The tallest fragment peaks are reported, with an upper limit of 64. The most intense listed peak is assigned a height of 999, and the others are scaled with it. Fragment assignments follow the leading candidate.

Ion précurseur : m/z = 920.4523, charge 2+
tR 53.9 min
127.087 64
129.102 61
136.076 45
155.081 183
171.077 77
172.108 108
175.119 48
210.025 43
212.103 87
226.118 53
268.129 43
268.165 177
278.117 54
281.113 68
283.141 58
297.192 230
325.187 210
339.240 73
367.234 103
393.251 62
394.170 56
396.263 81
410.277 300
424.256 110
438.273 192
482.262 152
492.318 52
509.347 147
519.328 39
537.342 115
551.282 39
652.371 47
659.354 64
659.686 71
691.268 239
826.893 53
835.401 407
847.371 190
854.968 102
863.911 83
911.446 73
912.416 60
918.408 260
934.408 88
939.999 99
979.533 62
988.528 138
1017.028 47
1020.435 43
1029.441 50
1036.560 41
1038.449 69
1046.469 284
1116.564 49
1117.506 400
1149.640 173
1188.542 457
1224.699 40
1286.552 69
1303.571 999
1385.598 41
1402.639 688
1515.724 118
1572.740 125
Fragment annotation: 127.09 int(GP-CO); 155.08 int(GP); 212.10 int(GPG); 268.17 b_3; 278.12 y_2; 297.19 a_4; 325.19 b_4; 367.23 int(PGLV); 410.28 a_5; 438.27 b_5; 482.26 int(PGLVD); 509.35 a_6; 519.33 b_6-H2O; 537.34 b_6; 652.37 b_7; 691.27 y_6; 826.89 y_16-NH3++; 835.40 y_16++; 847.37 y_7; 863.91 y_17++; 911.45 prec-H2O++; 918.41 y_8; 1029.44 y_9-NH3; 1046.47 y_9; 1117.51 y_10; 1149.64 b_12; 1188.54 y_11; 1286.55 y_12-NH3; 1303.57 y_12; 1402.64 y_13; 1515.72 y_14; 1572.74 y_15
Proposed sequence: LGPGLVDAAQARPSDNC[+57.0215]V - 99%
Modified residues: carbamidomethylation on C17 | Molecular formula: C76H126N24O27S | Bond coverage: 13 of 17 | Observed mass: 1838.890 Da | Stretches of unproven order: P13-N16, C17-V18

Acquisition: Sampled organism(s): Homo sapiens. Sample details: material: lung tissue; clinical group: adjacent non-malignant lung tissue; method: nanoLC-MS/MS, Q Exactive Plus, data-dependent, label-free. Dissociation method: HCD.